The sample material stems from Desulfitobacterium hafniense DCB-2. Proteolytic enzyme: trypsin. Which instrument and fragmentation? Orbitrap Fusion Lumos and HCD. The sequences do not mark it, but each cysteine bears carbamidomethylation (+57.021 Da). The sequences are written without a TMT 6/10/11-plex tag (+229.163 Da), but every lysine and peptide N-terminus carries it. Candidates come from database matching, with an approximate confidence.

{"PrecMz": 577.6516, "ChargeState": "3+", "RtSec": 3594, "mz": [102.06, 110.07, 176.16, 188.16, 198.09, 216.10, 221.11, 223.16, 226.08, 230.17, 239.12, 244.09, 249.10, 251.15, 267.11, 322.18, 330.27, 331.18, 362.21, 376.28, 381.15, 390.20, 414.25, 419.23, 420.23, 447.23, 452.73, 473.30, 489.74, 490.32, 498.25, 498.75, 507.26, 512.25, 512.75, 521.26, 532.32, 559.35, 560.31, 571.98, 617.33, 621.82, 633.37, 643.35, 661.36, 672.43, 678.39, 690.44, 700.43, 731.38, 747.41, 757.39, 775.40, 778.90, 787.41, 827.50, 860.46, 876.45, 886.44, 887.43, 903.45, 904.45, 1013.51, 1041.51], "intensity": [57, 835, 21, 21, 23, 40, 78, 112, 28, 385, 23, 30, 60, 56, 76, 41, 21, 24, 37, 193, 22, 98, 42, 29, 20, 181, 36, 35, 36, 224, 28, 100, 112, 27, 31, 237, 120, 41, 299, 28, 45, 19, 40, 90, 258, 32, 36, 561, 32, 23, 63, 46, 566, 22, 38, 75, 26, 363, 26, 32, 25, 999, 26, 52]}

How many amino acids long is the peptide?
Length: 11 residues.

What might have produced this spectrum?
CGLTNEHISNK
Confidence in the match: secure
Also possible: none found

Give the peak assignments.
102.06: Imm-E, 110.07: Imm-H, 198.09: internal TN-H2O, 216.10: internal TN, 223.16: internal HI-CO, 226.08: internal NE-H2O, 230.17: tag ion, 239.12: internal EH-CO, 244.09: internal NE, 249.10: internal EH-H2O, 251.15: internal HI, 267.11: internal EH, 362.21: a1, 376.28: y1, 381.15: internal NEH, 390.20: b1, 414.25: y5 2+, 419.23: a2, 447.23: b2, 473.30: y2-NH3, 490.32: y2, 512.25: b7-H2O 2+, 512.75: b7-NH3 2+, 521.26: b7 2+, 532.32: a3, 559.35: y3-H2O, 560.31: b3, 571.98: p-NH3 3+, 633.37: a4, 643.35: b4-H2O, 661.36: b4, 672.43: y4-H2O, 690.44: y4, 747.41: a5, 757.39: b5-H2O, 775.40: b5, 827.50: y5, 876.45: a6, 886.44: b6-H2O, 887.43: b6-NH3, 904.45: b6, 1013.51: a7, 1041.51: b7

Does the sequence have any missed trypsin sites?
None were missed.

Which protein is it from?
ABC transporter related (Dhaf_3134, B8G096), residues 427 to 437.

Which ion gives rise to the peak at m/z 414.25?
m/z 414.25 = y5 2+; the last 5 residues (HISNK), charge 2+.